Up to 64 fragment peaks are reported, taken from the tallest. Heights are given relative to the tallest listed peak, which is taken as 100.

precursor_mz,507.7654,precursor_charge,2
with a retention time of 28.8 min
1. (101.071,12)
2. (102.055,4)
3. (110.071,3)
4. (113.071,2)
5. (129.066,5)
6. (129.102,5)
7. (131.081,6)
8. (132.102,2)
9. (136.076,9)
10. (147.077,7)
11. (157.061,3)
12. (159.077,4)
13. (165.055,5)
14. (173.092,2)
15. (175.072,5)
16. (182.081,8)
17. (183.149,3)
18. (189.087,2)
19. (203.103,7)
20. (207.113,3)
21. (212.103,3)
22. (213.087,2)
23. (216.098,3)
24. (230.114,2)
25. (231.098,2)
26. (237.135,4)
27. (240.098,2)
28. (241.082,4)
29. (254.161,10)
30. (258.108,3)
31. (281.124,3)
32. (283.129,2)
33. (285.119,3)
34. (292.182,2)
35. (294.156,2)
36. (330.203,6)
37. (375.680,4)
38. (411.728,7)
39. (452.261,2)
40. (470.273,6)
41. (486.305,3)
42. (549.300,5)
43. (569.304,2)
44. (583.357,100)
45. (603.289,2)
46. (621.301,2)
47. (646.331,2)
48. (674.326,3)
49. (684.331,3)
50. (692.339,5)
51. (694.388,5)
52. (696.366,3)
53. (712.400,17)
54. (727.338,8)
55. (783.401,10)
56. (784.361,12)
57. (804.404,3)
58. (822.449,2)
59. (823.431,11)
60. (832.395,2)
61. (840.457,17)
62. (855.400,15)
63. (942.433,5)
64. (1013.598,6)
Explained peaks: imm Q (101.071) | imm E (102.055) | y1 (132.102) | a2 (147.077) | b2-H2O (157.061) | b2 (175.072) | int SQ (216.098) | int QE-CO (230.114) | int QE-H2O (240.098) | int PR (254.161) | int QE (258.108) | b3-H2O (285.119) | y5++ (292.182) | y3 (330.203) | y7-H2O++ (411.728) | int PRPT (452.261) | y4 (486.305) | y5 (583.357) | y6-H2O (694.388) | y6 (712.400) | y7-H2O (822.449) | y7-NH3 (823.431) | y7 (840.457)
What it could be:
* SSQEPRPTL, probability 99%
Mods: none | Molecular formula: C42H71N13O16 | Monoisotopic mass: 1013.5142 Da | Precursor error: +2.0 ppm | Explained intensity: 56% | Bonds covered: 6 of 8 | Organism: Homo sapiens

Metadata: The sample was sourced from Homo sapiens. Proteolytic digestion was not part of the sample preparation. Spectra from Orbitrap Fusion.